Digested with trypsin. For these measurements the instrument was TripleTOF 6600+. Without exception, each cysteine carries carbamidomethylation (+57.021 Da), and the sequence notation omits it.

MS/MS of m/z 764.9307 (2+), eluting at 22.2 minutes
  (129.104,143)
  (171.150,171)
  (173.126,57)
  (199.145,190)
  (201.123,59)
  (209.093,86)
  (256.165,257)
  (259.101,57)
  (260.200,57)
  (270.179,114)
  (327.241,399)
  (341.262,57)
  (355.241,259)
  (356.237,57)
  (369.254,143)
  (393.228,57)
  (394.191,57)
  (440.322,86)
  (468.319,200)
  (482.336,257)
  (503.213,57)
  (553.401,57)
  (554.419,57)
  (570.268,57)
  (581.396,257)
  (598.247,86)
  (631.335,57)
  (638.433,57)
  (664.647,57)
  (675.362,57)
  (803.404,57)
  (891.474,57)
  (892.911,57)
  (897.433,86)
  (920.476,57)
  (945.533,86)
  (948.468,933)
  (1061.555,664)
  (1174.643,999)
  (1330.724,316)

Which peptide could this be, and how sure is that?
#1 VVGVILGESNSDVIK (very strong)

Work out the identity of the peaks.
| m/z | ion |
|---|---|
| 129.104 | y1-H2O |
| 171.150 | a2 |
| 199.145 | b2 |
| 256.165 | b3 |
| 260.200 | y2 |
| 327.241 | a4 |
| 355.241 | b4 |
| 369.254 | int(VGVI) |
| 468.319 | b5 |
| 581.396 | b6 |
| 638.433 | b7 |
| 675.362 | y6 |
| 948.468 | y9 |
| 1061.555 | y10 |
| 1174.643 | y11 |
| 1330.724 | y13 |

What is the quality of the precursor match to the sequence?
The calculated m/z equals 764.9327; accordingly, the error equals -2.6 ppm.

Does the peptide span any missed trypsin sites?
None were missed.

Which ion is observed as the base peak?
m/z 1174.643 is identified as y11, representing the last 11 residues (ILGESNSDVIK), charge 1+.